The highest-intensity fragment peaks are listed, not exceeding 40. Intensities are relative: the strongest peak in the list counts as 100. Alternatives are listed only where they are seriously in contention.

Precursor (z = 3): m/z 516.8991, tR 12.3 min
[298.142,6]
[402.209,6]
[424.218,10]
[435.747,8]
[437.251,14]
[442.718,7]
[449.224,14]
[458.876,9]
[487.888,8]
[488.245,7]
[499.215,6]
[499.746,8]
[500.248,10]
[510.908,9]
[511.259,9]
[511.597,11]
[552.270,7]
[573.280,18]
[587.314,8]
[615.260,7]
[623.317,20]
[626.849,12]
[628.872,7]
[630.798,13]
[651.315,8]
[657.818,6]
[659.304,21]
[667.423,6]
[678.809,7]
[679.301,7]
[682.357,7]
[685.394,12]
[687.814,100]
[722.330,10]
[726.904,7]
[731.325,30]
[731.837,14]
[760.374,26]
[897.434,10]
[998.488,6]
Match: SSGGDFTHHADYVR, probability 0.99
Calculated mass: 1547.6753 Da; Precursor mass error: +0.1 ppm; Bond coverage: 11 of 13; Measured neutral mass: 1547.675 Da; Stretches of unproven order: Y12-R14
Identified fragments:
[298.142,6] unknown
[402.209,6] unknown
[424.218,10] unknown
[435.747,8] unknown
[437.251,14] y3
[442.718,7] unknown
[449.224,14] y7^2+
[458.876,9] y12^3+
[487.888,8] y13^3+
[488.245,7] unknown
[499.215,6] b10^2+
[499.746,8] y8^2+
[500.248,10] unknown
[510.908,9] unknown
[511.259,9] unknown
[511.597,11] unknown
[552.270,7] y4
[573.280,18] y9^2+
[587.314,8] unknown
[615.260,7] unknown
[623.317,20] y5
[626.849,12] unknown
[628.872,7] unknown
[630.798,13] y10^2+
[651.315,8] unknown
[657.818,6] unknown
[659.304,21] y11^2+
[667.423,6] unknown
[678.809,7] y12-H2O^2+
[679.301,7] y12-NH3^2+
[682.357,7] unknown
[685.394,12] unknown
[687.814,100] y12^2+
[722.330,10] y13-H2O^2+
[726.904,7] unknown
[731.325,30] y13^2+
[731.837,14] unknown
[760.374,26] y6
[897.434,10] y7
[998.488,6] y8

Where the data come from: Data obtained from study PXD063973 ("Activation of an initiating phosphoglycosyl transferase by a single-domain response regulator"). Material from Myxococcus xanthus DK 1622 was analysed. Cleavage enzyme: trypsin. These are HCD spectra acquired on Orbitrap Exploris 480.